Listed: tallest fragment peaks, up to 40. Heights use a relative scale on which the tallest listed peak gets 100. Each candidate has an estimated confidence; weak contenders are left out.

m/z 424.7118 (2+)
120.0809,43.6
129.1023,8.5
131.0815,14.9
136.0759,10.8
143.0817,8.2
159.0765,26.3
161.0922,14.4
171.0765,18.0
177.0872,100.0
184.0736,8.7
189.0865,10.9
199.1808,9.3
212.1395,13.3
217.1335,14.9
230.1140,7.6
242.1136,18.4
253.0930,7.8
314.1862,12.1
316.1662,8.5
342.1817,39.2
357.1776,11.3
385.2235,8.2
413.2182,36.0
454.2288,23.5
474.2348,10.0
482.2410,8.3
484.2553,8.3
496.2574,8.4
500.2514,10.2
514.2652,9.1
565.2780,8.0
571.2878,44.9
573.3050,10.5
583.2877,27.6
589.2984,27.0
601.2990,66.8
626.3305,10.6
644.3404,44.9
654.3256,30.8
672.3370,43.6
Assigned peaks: y2 177.0872, y6 589.2984, b2 189.0865, b4 357.1776, b5 454.2288, b6 601.2990, b7 672.3370, y2-H2O 159.0765, y3-H2O 230.1140, y5-H2O 474.2348, y6-H2O 571.2878, b2-H2O 171.0765, b3-H2O 242.1136, b6-H2O 583.2877, b7-H2O 654.3256, a2 161.0922, a6 573.3050, a7 644.3404, int(PFA) 316.1662, int(PPF) 342.1817, int(APPF) 413.2182, int(PPFAS) 500.2514, Imm-F 120.0809
ID: TSAPPFASA
Confidence in the match: confident
Alternative assignments: none found
Modifications: none | Formula: C38H57N9O13 | Theoretical neutral mass: 847.4076 Da | Error: +1.7 ppm | Intensity explained: 80% | Bond coverage: 6 of 8 | Protein's organism: Homo sapiens | Neutral mass: 847.409 Da | Order not shown by the fragments: T1-S2, S8-A9

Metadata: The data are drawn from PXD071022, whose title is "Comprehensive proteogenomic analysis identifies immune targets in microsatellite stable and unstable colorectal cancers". The sample derives from Homo sapiens. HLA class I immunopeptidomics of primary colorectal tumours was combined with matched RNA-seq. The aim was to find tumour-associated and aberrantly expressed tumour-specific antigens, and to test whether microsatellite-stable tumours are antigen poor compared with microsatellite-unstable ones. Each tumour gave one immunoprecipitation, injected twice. Which protease was used? None; the peptides were measured undigested. The spectra were recorded on Orbitrap Ascend.